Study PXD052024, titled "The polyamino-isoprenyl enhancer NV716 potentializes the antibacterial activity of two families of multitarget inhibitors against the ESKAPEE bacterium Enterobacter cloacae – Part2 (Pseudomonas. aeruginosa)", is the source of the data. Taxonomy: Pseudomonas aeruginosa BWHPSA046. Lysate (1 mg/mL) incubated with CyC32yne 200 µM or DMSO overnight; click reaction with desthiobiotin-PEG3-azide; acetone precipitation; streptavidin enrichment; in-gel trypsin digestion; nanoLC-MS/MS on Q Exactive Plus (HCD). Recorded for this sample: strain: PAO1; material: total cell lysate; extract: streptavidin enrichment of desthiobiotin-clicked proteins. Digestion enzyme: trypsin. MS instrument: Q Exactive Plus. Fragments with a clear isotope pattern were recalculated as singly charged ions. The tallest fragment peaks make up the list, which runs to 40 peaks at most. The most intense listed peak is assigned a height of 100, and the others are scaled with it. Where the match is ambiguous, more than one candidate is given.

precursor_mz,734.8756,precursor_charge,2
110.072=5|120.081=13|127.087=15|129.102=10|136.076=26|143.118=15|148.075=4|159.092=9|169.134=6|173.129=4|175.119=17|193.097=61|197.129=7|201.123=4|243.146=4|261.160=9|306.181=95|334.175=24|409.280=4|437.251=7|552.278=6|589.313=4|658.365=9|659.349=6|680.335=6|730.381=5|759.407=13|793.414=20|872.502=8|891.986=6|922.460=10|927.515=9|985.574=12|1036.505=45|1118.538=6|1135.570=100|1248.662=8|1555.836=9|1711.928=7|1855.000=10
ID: [+57.0215]-YIVNEIQDVYR
Match confidence: 0.80
Precursor neutral mass: 1467.737 Da
Explained peaks: [(136.076, "immonium Y"), (175.119, "y1"), (193.097, "a1"), (306.181, "a2"), (334.175, "b2"), (437.251, "y3"), (552.278, "y4"), (680.335, "y5"), (793.414, "y6"), (922.460, "y7"), (1036.505, "y8"), (1118.538, "y9-NH3"), (1135.570, "y9"), (1248.662, "y10")]